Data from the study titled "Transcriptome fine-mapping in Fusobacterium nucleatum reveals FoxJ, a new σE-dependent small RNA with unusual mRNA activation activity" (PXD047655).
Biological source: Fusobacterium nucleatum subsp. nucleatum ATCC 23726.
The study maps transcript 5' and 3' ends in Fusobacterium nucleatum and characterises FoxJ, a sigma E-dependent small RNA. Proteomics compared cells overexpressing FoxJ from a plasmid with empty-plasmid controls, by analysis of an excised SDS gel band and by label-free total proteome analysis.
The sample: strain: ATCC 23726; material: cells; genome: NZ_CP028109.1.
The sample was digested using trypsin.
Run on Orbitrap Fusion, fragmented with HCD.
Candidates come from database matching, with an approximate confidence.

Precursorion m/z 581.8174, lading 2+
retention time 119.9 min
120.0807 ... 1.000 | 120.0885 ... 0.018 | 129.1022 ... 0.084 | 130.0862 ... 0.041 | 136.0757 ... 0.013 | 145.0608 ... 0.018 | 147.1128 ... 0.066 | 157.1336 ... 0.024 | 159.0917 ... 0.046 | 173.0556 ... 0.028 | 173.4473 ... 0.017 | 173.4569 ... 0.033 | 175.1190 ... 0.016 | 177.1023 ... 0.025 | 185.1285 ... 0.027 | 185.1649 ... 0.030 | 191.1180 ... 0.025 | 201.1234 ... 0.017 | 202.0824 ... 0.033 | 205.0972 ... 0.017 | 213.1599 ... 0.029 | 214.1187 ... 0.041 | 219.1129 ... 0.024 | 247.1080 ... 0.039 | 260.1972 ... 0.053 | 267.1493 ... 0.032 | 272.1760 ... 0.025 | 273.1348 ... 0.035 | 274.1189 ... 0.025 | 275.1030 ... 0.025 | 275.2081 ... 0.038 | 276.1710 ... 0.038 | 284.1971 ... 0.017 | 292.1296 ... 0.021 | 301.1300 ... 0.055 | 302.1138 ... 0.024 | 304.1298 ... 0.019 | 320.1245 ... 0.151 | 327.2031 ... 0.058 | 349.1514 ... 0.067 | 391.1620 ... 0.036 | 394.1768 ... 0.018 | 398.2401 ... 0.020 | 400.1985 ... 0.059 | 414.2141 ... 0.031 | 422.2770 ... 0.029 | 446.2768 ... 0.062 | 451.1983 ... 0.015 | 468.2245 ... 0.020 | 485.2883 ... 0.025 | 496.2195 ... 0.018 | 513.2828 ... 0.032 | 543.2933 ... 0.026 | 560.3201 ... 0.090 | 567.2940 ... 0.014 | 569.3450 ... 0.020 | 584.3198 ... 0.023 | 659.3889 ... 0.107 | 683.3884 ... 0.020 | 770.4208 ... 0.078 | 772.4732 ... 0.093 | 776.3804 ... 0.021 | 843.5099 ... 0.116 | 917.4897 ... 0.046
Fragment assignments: 147.1128 y(1) +K, 260.1972 y(2) +L, 446.2768 y(3) +W, 560.3201 y(4) +N, 659.3889 y(5) +V, 772.4732 y(6) +L, 843.5099 y(7) +A, 173.0556 b(2) +DG, 320.1245 b(3) +F, 391.1620 b(4) +A, 129.1022 y(1)-H2O, 130.0862 y(1)-NH3, 543.2933 y(4)-NH3, 302.1138 b(3)-H2O, 145.0608 a(2), 292.1296 a(3), 157.1336 int AL-CO, 177.1023 int GF-CO, 185.1285 int AL, 185.1649 int LV-CO, 191.1180 int FA-CO, 205.0972 int GF, 213.1599 int LV, 214.1187 int VN, 219.1129 int FA, 273.1348 int NW-CO, 284.1971 int ALV, 301.1300 int NW, 327.2031 int LVN, 398.2401 int ALVN, 400.1985 int VNW, 414.2141 int NWL, 513.2828 int LVNW, 120.0807 immonium F, 159.0917 immonium W
Proposed peptides: {"DGFALVNWLK": "50%", "DGFALVNWIK": "50%"}
Leucine and isoleucine cannot be told apart here.
Observed mass: 1161.620 Da